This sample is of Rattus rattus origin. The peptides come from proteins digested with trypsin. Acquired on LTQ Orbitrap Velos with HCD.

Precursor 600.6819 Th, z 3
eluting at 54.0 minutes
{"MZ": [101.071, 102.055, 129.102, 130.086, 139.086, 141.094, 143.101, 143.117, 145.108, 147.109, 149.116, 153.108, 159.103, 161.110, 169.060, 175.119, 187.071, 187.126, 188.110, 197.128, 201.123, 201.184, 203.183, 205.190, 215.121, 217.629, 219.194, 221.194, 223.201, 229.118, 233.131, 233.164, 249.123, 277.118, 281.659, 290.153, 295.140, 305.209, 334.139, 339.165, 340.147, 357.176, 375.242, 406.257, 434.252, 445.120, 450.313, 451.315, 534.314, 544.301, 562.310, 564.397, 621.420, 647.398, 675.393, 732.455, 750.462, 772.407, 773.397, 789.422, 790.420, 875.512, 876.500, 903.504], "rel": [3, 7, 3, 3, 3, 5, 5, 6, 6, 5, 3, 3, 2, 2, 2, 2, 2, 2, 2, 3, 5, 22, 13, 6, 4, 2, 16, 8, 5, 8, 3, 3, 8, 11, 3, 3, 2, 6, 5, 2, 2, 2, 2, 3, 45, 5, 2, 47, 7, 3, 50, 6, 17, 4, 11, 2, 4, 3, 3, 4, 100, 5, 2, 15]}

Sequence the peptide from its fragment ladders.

The uncharged mass of the precursor at m/z 600.6819 (3+) is 1799.024 Da.

y ladder, read from the C-terminal end, beginning with water plus a proton (19.018):
y1 451.315: +432.297 = K(+304.21)
y2 564.397: +113.082 = L/I
y3 621.420: +57.023 = G
y4 750.462: +129.042 = E
Final y -> MH+: 1049.57 = a gap of unknown composition

Reading from the N-terminal end, the b series starts at a proton (1.007):
b1 434.252: +433.245 = E with the terminal +304.21
b2 562.310: +128.058 = Q
b3 675.393: +113.083 = L/I
b4 790.420: +115.027 = D
b5 903.504: +113.084 = L/I

The complement of y 750.462 lies 147.07 from b 903.504: F

For the matched peptide, [iTRAQ8plex]-EQIDIFEGIK[iTRAQ8plex], the calculated mass is 1799.029 Da. Caveat: nothing in these steps tells L from I.

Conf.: confident
Annotation:
immonium Q: 101.071
immonium E: 102.055
internal-EG-H2O: 169.060
internal-EG: 187.071
internal-ID-CO: 201.123
internal-ID: 229.118
internal-FE-CO: 249.123
internal-FE: 277.118
cleaved tag: 305.209
internal-FEG: 334.139
internal-QID: 357.176
a1: 406.257
b1: 434.252
y1: 451.315
a2: 534.314
b2-H2O: 544.301
b2: 562.310
y2: 564.397
y3: 621.420
a3: 647.398
b3: 675.393
y4-H2O: 732.455
y4: 750.462
b4-H2O: 772.407
b4-NH3: 773.397
b4: 790.420
a5: 875.512
b5: 903.504